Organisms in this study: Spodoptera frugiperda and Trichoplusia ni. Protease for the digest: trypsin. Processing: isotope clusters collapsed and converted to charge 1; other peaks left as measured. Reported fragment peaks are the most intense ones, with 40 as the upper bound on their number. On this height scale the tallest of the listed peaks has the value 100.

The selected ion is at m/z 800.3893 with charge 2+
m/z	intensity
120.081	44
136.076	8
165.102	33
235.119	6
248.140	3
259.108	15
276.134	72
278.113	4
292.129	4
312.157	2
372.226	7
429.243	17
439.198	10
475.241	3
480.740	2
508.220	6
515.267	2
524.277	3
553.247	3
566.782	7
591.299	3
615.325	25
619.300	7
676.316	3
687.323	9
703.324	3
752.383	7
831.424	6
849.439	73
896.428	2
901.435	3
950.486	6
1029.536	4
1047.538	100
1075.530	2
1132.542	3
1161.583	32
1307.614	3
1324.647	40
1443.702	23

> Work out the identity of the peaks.
372.226: y4
429.243: y5 +G
615.325: y6 +W
752.383: y7 +H
849.439: y8 +P
950.486: y9 +T
1047.538: y10 +P
524.277: y10^2
1161.583: y11 +N
1324.647: y12 +Y
276.134: b2 +FQ
439.198: b3 +Y
553.247: b4 +N
1029.536: y10-18
515.267: y10-18^2
259.108: b2-17
248.140: a2
235.119: PH internal
278.113: YN internal
292.129: QY internal
619.300: PTPHW internal
676.316: PTPHWG internal
120.081: Imm-F
136.076: Imm-Y

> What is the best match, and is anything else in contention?
FQYNPTPHWGPGAK (99%)

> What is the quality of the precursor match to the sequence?
Against the calculated m/z of 800.3888, the error is +0.6 ppm.